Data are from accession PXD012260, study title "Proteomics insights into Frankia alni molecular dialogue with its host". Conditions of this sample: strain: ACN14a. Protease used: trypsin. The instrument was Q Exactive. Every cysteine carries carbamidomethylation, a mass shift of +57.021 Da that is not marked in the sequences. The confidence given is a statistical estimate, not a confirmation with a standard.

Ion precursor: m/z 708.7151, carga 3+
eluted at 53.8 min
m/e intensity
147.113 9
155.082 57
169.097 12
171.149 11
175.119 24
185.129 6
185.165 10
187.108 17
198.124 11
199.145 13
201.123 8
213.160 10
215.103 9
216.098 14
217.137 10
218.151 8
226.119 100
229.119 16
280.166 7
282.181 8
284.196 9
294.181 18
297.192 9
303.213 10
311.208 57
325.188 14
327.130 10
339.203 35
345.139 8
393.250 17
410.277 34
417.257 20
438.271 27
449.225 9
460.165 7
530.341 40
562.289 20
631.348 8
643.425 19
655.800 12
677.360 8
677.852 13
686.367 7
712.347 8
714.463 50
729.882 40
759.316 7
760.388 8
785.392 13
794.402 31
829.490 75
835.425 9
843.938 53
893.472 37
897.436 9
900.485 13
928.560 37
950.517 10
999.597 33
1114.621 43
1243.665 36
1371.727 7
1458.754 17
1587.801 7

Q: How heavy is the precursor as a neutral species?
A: 2123.123 Da, calculated as (m/z − 1.00728) × 3.

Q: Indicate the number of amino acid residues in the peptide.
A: It has 20 residues.

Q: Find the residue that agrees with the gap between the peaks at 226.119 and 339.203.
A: They sit 113.084 apart, and that matches leucine or isoleucine (L/I) (residue mass 113.084).

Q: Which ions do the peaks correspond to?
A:
- 175.12: y1 +R
- 303.21: y2 +K
- 417.26: y3 +N
- 530.34: y4 +L
- 643.43: y5 +I
- 714.46: y6 +A
- 829.49: y7 +D
- 928.56: y8 +V
- 999.60: y9 +A
- 1114.62: y10 +D
- 1243.67: y11 +E
- 1371.73: y12 +Q
- 686.37: y12(2+)
- 1458.75: y13 +S
- 729.88: y13(2+)
- 1587.80: y14 +E
- 794.40: y14(2+)
- 843.94: y15(2+) +V
- 893.47: y16(2+) +V
- 155.08: b2 +GP
- 226.12: b3 +A
- 339.20: b4 +L
- 438.27: b5 +V
- 677.36: y12-H2O(2+)
- 677.85: y12-NH3(2+)
- 785.39: y14-H2O(2+)
- 835.43: y15-NH3(2+)
- 198.12: a3
- 311.21: a4
- 410.28: a5
- 169.10: int. PA
- 171.15: int. VV-CO
- 185.13: int. AL
- 185.17: int. LV-CO
- 187.11: int. VD-CO
- 199.15: int. VV
- 201.12: int. VE-CO
- 213.16: int. LV
- 215.10: int. VD
- 216.10: int. SQ
- 229.12: int. VE
- 282.18: int. PAL
- 284.20: int. ALV
- 327.13: int. ESQ-H2O
- 345.14: int. ESQ
- 460.17: int. SQED

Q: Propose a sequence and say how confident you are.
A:
- GPALVVESQEDAVDAILNKR (confidence 99%)

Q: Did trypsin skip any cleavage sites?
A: Yes, 1: after K19.

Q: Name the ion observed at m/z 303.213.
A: The peak at m/z 303.213 belongs to y2, i.e. the last 2 residues (KR), charge 1+.

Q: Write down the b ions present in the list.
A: b2, b3, b4 and b5.

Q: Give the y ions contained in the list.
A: y1, y2, y3, y4, y5, y6, y7, y8, y9, y10, y11, y12, y13, y14, y15 and y16.